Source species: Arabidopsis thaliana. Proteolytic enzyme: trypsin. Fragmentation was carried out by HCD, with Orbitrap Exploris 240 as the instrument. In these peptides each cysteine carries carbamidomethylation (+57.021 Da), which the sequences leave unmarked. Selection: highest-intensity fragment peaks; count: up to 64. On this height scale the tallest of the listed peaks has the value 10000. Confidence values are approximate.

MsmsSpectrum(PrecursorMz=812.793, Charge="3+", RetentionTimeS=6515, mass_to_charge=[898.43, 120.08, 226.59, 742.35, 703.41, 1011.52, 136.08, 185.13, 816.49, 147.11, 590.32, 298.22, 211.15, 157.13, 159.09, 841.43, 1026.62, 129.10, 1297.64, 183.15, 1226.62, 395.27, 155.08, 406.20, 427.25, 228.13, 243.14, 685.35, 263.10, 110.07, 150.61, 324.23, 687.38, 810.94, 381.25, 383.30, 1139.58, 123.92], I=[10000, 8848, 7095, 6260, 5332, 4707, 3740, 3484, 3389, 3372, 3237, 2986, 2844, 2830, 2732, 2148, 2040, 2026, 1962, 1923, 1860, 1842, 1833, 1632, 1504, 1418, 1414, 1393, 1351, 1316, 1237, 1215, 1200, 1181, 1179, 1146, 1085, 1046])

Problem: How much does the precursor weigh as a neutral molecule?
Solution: Multiplying (m/z − 1.00728) by 3 gives a neutral mass of 2435.357 Da.

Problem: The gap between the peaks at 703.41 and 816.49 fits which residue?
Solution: The gap amounts to 113.08; the matching residue is leucine or isoleucine (L/I) at residue mass 113.08.

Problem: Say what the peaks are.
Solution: 147.11 -> y1 | 742.35 -> y6 | 898.43 -> y8 | 1011.52 -> y9 | 1139.58 -> y10 | 1226.62 -> y11 | 1297.64 -> y12 | 810.94 -> y15++ | 185.13 -> b2 | 298.22 -> b3 | 703.41 -> b6 | 816.49 -> b7 | 1026.62 -> b9 | 129.10 -> y1-H2O | 157.13 -> a2 | 183.15 -> int. IP-CO | 211.15 -> int. IP | 243.14 -> int. IE | 263.10 -> int. FD | 324.23 -> int. IPL | 395.27 -> int. PLLA | 406.20 -> int. IEY | 120.08 -> Imm-F | 136.08 -> Imm-Y

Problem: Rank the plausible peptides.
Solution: LAIIEYIPLLASQLGVGFFDEK, secure

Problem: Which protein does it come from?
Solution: Serine/threonine-protein phosphatase 2A 65 kDa regulatory subunit A gamma isoform (PP2AA3, Q38951), residues 415 to 436; it is shared, with other genes numbering 3.

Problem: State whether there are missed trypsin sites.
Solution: No.

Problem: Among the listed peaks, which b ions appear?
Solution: b2, b3, b6, b7 and b9.

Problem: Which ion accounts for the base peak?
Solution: The peak at m/z 898.43 belongs to y8, i.e. the last 8 residues (GVGFFDEK), charge 1+.